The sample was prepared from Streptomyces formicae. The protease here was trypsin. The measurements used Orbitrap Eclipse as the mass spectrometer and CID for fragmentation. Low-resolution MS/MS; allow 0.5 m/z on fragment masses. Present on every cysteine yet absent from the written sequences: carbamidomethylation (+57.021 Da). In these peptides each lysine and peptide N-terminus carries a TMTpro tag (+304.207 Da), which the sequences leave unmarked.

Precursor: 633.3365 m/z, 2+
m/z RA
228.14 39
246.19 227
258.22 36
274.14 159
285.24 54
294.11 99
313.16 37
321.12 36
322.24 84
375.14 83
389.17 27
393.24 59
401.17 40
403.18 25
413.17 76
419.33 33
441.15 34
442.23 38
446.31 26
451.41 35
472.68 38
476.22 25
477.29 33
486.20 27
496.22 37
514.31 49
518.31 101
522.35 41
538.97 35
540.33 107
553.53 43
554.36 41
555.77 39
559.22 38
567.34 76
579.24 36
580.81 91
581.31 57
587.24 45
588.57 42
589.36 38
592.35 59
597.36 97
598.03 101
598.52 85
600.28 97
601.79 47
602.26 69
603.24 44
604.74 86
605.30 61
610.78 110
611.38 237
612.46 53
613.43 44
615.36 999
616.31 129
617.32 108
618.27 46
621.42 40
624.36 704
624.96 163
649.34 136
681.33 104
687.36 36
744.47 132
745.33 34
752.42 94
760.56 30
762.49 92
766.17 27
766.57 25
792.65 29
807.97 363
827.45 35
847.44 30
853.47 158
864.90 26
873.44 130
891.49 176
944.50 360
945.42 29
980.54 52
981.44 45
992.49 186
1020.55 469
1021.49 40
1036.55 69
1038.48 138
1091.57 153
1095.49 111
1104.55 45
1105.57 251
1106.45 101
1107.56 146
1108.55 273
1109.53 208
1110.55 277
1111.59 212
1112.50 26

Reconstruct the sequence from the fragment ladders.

For the precursor at m/z 633.3365 in charge state 2+, the neutral mass is 1264.658 Da.

With water plus a proton (19.018) as the starting point, the y ladder from the C-terminus reads:
y2 246.19: +227.17 = a gap, perhaps A + R, or L/I + N, or Q + V
y3 375.14: +128.95 = E
y5 617.32: +242.18 = a gap, perhaps E + L/I, or N + Q
y7 847.44: +230.12 = a gap, perhaps D + D, or E + T, or M + V
MH+ minus the last y ion: 418.23 = N with the terminal +304.21

We read the b series from the N-terminus, starting from a proton (1.007):
b1 419.33: +418.32 = N with the terminal +304.21
b3 649.34: +230.01 = a gap, perhaps D + D, or E + T, or M + V
b4 762.49: +113.15 = L/I
b5 891.49: +129.00 = E
b6 1020.55: +129.06 = E
b7 1091.57: +71.02 = A
Spacing between the final b ion and MH+ minus water: 156.09 = R

Together the steps give N[gap 230.01]LEEAR, with each open stretch written as its mass. Read L as L or I.

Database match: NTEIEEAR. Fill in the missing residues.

TE accounts for the 230.01 gap (calc. 230.090).
The whole peptide comes to 1264.658 Da, against 1264.658 measured.

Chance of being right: 99%
Fragment assignments: 624.36 p-H2O^2 | 1020.55 b6 | 246.19 y2 | 992.49 a6 | 891.49 b5 | 1091.57 b7 | 649.34 b3 | 744.47 b4-H2O | 873.44 b5-H2O | 617.32 y5 | 600.28 y5-NH3 | 762.49 b4 | 375.14 y3 | 618.27 y5 isotope | 1021.49 b6 isotope | 621.42 a3 | 228.14 y2-H2O | 419.33 b1 | 847.44 y7 | 486.20 y4-H2O